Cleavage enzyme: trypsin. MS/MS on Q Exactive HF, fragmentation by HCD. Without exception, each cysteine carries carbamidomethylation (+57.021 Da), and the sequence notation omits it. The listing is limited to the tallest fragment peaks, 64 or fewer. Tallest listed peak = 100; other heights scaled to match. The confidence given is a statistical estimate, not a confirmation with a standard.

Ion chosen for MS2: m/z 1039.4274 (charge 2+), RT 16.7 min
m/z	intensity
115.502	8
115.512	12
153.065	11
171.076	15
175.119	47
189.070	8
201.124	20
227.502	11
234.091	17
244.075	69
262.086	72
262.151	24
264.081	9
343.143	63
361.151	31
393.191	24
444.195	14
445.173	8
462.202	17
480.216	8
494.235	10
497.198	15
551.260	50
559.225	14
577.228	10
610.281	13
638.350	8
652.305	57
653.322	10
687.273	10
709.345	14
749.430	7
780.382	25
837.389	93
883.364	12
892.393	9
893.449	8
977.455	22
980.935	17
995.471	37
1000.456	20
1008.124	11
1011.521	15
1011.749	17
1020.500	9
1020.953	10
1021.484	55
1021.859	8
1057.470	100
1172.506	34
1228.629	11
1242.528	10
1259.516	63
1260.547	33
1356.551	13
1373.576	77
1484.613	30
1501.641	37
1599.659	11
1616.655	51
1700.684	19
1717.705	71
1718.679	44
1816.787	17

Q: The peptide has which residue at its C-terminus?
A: Arginine, symbol R.

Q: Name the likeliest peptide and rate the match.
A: CTVTDQNSDGYGQTGTMSR
Certainty: 99%

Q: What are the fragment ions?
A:
* 175.119 = y1
* 201.124 = internal TV
* 234.091 = a2
* 244.075 = b2-18
* 262.086 = b2
* 262.151 = y2
* 343.143 = b3-18
* 361.151 = b3
* 393.191 = y3
* 444.195 = b4-18
* 462.202 = b4
* 494.235 = y4
* 551.260 = y5
* 559.225 = b5-18
* 577.228 = b5
* 652.305 = y6
* 687.273 = b6-18
* 837.389 = y8
* 1000.456 = y9
* 1057.470 = y10
* 1172.506 = y11
* 1259.516 = y12
* 1356.551 = y13-17
* 1373.576 = y13
* 1484.613 = y14-17
* 1501.641 = y14
* 1599.659 = y15-17
* 1616.655 = y15
* 1700.684 = y16-17
* 1717.705 = y16
* 1816.787 = y17

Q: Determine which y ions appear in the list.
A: y1, y2, y3, y4, y5, y6, y8, y9, y10, y11, y12, y13, y14, y15, y16 and y17.

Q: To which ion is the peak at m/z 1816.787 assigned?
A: m/z: 1816.787 | Ion: y17 | Description: the last 17 residues (VTDQNSDGYGQTGTMSR), charge 1+

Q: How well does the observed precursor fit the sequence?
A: We calculate m/z 1039.4311, so the error is -3.6 ppm.